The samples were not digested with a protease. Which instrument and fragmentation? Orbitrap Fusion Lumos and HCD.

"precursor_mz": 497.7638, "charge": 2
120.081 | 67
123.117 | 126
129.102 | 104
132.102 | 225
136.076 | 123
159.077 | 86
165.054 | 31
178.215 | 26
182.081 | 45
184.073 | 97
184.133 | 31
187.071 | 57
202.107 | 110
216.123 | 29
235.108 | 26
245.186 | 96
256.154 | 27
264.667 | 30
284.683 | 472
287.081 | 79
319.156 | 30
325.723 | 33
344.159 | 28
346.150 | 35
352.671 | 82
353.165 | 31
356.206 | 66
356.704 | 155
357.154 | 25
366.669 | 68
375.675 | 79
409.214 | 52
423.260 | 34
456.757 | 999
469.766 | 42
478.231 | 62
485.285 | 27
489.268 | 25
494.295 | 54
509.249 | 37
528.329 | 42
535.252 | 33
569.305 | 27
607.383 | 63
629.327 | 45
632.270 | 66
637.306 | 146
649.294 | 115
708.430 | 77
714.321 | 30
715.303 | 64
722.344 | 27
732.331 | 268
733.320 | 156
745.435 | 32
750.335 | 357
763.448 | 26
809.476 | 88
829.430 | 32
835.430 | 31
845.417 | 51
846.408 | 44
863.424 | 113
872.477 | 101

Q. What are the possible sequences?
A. KSFDGNTLL
Confidence in the match: 0.99
Lower-ranked matches: none

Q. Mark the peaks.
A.
immonium F: 120.081
y1: 132.102
y2: 245.186
b7-H2O^2: 366.669
b7^2: 375.675
b4: 478.231
b5: 535.252
b6-NH3: 632.270
b6: 649.294
a7: 722.344
b7-H2O: 732.331
b7-NH3: 733.320
b7: 750.335
a8: 835.430
b8-H2O: 845.417
b8: 863.424

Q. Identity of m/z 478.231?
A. The m/z 478.231 peak is b4, meaning the first 4 residues (KSFD), charge 1+.

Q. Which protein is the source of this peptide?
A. Tyrosine-protein phosphatase non-receptor type 12 (PTPN12, Q05209), residues 448 to 456.